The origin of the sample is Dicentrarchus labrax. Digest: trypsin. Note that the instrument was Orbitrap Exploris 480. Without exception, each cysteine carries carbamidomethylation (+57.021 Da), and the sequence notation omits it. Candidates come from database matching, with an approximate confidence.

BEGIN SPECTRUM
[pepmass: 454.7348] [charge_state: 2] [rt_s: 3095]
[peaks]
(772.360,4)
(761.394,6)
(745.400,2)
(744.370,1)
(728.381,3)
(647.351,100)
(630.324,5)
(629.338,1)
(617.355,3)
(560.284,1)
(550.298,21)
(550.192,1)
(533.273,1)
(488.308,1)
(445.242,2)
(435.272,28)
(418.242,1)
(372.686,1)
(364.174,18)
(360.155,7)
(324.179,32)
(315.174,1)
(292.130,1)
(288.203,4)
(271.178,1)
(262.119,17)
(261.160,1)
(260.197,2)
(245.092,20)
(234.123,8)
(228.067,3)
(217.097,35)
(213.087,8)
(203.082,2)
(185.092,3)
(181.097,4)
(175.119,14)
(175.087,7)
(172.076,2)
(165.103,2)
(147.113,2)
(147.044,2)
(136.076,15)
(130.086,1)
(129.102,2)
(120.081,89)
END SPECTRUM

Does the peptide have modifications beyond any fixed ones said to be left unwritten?
No, there is none to report.

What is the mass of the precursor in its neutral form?
Evaluating 2 × (m/z − 1.00728) gives 907.455 Da.

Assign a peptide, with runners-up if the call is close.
{"FNPDFIR": "99%"}

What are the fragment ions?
{"y1": 175.119, "y2": 288.203, "y3": 435.272, "y4": 550.298, "y5": 647.351, "y5++": 324.179, "y6": 761.394, "b2": 262.119, "y2-NH3": 271.178, "y3-NH3": 418.242, "y4-NH3": 533.273, "y5-H2O": 629.338, "y5-NH3": 630.324, "y5-H2O++": 315.174, "y6-NH3": 744.370, "y6-NH3++": 372.686, "b2-NH3": 245.092, "a2": 234.123, "int(PD-CO)": 185.092, "int(PD)": 213.087, "int(FI)": 261.160, "int(PDF)": 360.155, "immonium F": 120.081}

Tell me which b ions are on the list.
b2.

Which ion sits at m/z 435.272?
Ion: y3. m/z: 435.272. Corresponds to the last 3 residues (FIR), charge 1+.

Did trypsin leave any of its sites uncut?
None were missed.

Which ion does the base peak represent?
You are looking at y5 at m/z 647.351, which corresponds to the last 5 residues (PDFIR), charge 1+.